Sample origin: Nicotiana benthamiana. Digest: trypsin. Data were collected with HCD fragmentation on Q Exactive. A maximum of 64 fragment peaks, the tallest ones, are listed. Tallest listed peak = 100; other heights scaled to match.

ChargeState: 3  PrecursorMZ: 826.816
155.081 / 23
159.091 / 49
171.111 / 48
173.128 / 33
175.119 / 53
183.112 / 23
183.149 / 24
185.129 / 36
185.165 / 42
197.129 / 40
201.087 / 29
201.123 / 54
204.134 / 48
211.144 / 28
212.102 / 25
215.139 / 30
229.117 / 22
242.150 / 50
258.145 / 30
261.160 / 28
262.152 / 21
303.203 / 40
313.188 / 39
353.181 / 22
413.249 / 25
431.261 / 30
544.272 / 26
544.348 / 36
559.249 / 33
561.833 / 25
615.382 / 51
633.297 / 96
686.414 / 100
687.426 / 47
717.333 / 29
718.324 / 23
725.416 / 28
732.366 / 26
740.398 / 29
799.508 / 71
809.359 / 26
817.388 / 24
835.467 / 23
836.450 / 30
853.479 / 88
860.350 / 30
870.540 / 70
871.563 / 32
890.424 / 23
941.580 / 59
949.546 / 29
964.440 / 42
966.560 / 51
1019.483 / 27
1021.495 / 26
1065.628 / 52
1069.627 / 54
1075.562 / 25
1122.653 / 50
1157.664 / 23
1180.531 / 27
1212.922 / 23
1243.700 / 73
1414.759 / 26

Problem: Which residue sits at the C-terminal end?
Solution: Lysine, written K.

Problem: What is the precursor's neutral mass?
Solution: Taking the proton mass 1.00728 off the m/z and then multiplying by 3 gives 2477.426 Da.

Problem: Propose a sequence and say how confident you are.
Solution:
1) QLALQEGLLVGISSGAAALAAIQVGK, firm, 98%

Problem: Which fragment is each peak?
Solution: y2 = 204.134, y3 = 303.203, y4 = 431.261, y5 = 544.348, y6 = 615.382, y7 = 686.414, y8 = 799.508, y9 = 870.540, y10 = 941.580, y12 = 1069.627, y14 = 1243.700, b2 = 242.150, b3 = 313.188, b7 = 740.398, b8 = 853.479, b9 = 966.560, b10 = 1065.628, b11 = 1122.653, y4-H2O = 413.249, b8-H2O = 835.467, b8-NH3 = 836.450, b9-NH3 = 949.546, int. GL = 171.111, int. IS-CO = 173.128, int. IS-H2O = 183.112, int. LA = 185.129, int. IS = 201.123, int. GIS = 258.145